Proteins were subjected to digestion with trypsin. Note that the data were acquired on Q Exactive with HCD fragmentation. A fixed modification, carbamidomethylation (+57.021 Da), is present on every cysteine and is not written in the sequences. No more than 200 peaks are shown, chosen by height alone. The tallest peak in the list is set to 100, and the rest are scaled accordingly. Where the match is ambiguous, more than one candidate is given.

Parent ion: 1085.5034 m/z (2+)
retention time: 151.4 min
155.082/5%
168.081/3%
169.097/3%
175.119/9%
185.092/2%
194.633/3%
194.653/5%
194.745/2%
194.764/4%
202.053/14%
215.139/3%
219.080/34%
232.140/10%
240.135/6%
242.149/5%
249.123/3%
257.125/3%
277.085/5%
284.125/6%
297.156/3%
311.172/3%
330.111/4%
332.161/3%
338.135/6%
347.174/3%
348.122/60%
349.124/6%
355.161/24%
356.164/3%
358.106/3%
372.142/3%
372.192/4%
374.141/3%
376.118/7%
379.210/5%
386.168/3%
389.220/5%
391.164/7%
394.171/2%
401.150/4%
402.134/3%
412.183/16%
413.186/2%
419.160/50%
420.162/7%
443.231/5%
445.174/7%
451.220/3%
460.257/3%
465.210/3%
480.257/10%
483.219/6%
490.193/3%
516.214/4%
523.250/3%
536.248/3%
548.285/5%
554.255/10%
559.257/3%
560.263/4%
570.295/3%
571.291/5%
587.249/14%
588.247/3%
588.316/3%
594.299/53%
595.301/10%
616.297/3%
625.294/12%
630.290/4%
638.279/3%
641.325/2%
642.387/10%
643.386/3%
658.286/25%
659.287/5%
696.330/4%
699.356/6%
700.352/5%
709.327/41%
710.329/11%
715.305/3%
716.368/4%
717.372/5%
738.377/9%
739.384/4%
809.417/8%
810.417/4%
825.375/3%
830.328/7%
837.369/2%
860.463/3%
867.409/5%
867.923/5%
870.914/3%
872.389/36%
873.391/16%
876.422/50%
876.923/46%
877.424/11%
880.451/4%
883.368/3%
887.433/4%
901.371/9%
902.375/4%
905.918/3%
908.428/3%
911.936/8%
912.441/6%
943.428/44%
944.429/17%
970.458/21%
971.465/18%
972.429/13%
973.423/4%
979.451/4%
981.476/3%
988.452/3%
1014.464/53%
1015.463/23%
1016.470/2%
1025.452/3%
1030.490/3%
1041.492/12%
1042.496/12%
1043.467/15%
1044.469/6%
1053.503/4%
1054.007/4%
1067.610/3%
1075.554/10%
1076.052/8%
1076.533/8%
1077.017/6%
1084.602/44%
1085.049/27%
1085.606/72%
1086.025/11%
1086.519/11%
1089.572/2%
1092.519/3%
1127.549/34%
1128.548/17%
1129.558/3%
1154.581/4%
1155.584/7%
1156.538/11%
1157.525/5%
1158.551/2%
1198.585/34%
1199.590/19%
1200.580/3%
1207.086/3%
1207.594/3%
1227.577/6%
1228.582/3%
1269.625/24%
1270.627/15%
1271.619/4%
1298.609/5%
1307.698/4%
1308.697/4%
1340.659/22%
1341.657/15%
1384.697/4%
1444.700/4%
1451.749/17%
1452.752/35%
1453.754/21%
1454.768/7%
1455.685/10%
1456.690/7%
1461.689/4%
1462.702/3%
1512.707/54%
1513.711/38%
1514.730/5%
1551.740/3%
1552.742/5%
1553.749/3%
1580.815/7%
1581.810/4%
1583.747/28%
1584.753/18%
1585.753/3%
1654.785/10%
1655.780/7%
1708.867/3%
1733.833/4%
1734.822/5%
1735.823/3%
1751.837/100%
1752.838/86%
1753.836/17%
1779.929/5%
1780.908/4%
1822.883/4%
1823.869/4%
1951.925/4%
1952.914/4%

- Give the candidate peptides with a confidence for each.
  AM(ox)EAPAAGDAAALAAYN(deam)NTFGR (confidence 0.98)

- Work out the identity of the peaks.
  1751.837 [y18], 1752.838 [y18 iso1], 348.122 [b3], 1512.707 [y15], 1014.464 [y9], 594.299 [y5], 876.422 [y18^2], 419.160 [b4], 876.923 [y18^2 iso1], 943.428 [y8], 709.327 [y6], 1513.711 [y15 iso1], 872.389 [y7], 1127.549 [y10], 1198.585 [y11], 219.080 [b2], 1583.747 [y16], 658.286 [b7], 1269.625 [y12], 355.161 [b4-CH4SO], 1015.463 [y9 iso1], 1340.659 [y13], 1199.590 [y11 iso1], 1584.753 [y16 iso1], 944.429 [y8 iso1], 1128.548 [y10 iso1], 1753.836 [y18 iso2], 412.183 [internal-PAAGD], 873.391 [y7 iso1], 1270.627 [y12 iso1], 1341.657 [y13 iso1], 587.249 [b6], 1156.538 [b13], 710.329 [y6 iso1], 877.424 [y18^2 iso2], 480.257 [y4], 1455.685 [y14], 1654.785 [y17], 595.301 [y5 iso1], 232.140 [y2], 175.119 [y1], 901.371 [b10], 911.936 [y19^2], 445.174 [internal-M(ox)EAP], 1456.690 [y14 iso1], 1655.780 [y17 iso1], 830.328 [b9], 420.162 [b4 iso1], 391.164 [a4], 1227.577 [b14], 483.219 [internal-PAAGDA], 284.125 [b3-CH4SO], 912.441 [y19^2 iso1], 349.124 [b3 iso1], 240.135 [internal-APA], 1298.609 [b15], 659.287 [b7 iso1], 867.409 [y18-H2O^2], 379.210 [y3], 155.082 [b2-CH4SO], 277.085 [internal-M(ox)E], 516.214 [b5], 979.451 [b12-CH4SO], 1822.883 [y19], 630.290 [a7], 1733.833 [y18-H2O], 330.111 [b3-H2O], 902.375 [b10 iso1], 1054.007 [precursor-CH4SO^2 iso1], 1951.925 [y20], 1952.914 [y20 iso1], 401.150 [b4-H2O], 1053.503 [precursor-CH4SO^2], 169.097 [internal-AP], 1129.558 [y10 iso2], 1585.753 [y16 iso2], 588.247 [b6 iso1], 715.305 [b8], 249.123 [internal-TF], 311.172 [internal-APAA], 559.257 [a6], 356.164 [b4-CH4SO iso1], 523.250 [b6-CH4SO], 297.156 [internal-PAAG], 1228.582 [b14 iso1], 883.368 [b10-H2O], 837.369 [b10-CH4SO], 413.186 [internal-PAAGD iso1], 1016.470 [y9 iso2]